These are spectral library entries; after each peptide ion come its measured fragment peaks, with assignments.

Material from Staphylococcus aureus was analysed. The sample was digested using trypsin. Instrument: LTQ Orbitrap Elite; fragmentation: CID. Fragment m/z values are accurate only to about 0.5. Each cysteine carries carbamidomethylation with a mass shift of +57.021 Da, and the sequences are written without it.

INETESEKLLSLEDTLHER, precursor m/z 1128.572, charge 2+
441.23 (8.8) <y3 or b4-NH3>
655.49 (10.6) <y5>
738.18 (7.2)
770.45 (8.6) <y6>
899.43 (7.4) <y7>
900.36 (10.2)
964.08 (9.2)
970.72 (6.5)
980.13 (7.6)
986.03 (6.2)
992.05 (8.6)
995.21 (9.4)
1002.63 (6.3)
1012.41 (14.6) <y8>
1026.23 (13.5)
1027.48 (9.2)
1040.71 (14.2)
1044.66 (14.9) <b9>
1057.60 (21.8)
1067.71 (9.9)
1069.98 (13.5)
1071.89 (11.7)
1074.48 (7.2)
1075.79 (18.2)
1076.48 (7.7)
1081.24 (15.9)
1082.50 (10.9)
1085.04 (16.4)
1086.42 (22.7)
1087.35 (21.2)
1088.15 (25.7)
1091.26 (10.4)
1092.31 (41.6)
1093.31 (100.0)
1094.07 (8.8)
1098.51 (62.9)
1099.61 (43.6)
1100.71 (18.2)
1101.48 (22.2)
1102.57 (20.6)
1104.41 (10.8)
1105.42 (12.8)
1106.43 (15.3)
1107.54 (9.2)
1108.55 (10.1)
1109.63 (9.7)
1110.96 (34.1)
1113.90 (20.0)
1115.78 (9.9)
1157.87 (15.9) <b10>
1180.45 (6.8)
1212.85 (23.3) <y10>
1213.72 (8.7) <y10 13C>
1229.44 (6.6)
1246.14 (8.8)
1275.34 (9.3)
1323.57 (7.3)
1324.91 (12.8)
1325.87 (23.3) <y11>
1453.97 (11.2) <y12>
1454.93 (7.0) <y12 13C>
1547.66 (7.3)
1669.95 (6.8) <y14>
1671.12 (6.9) <y14 13C>
Estimated probability: 99%